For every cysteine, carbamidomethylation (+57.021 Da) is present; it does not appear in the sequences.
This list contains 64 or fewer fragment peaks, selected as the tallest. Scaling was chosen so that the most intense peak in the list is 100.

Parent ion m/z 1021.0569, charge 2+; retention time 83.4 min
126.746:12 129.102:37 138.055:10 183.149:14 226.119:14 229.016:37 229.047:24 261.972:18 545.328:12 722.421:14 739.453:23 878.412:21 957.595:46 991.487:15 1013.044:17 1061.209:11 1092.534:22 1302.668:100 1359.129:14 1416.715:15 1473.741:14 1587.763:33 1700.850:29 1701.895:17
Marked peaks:
- y7, 878.412
- y8, 991.487
- y9, 1092.534
- y11, 1302.668
- y12, 1416.715
- y13, 1473.741
- y14, 1587.763
- y15, 1700.850
- b7, 739.453
- b7-NH3, 722.421
ID: KLVINGNPITIFQERDPS
Conf.: 90%
Molecular formula: C91H149N25O28 | Monoisotopic mass: 2040.1004 Da | Precursor mass error: -0.6 ppm | Precursor neutral mass: 2040.099 Da | Order taken from the database: K1-V3, P8-I9, F12-S18

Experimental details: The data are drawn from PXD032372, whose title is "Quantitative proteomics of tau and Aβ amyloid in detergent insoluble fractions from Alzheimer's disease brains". Species of origin: Homo sapiens. Protease used: Lys-N. Data were collected with HCD fragmentation on Orbitrap Eclipse.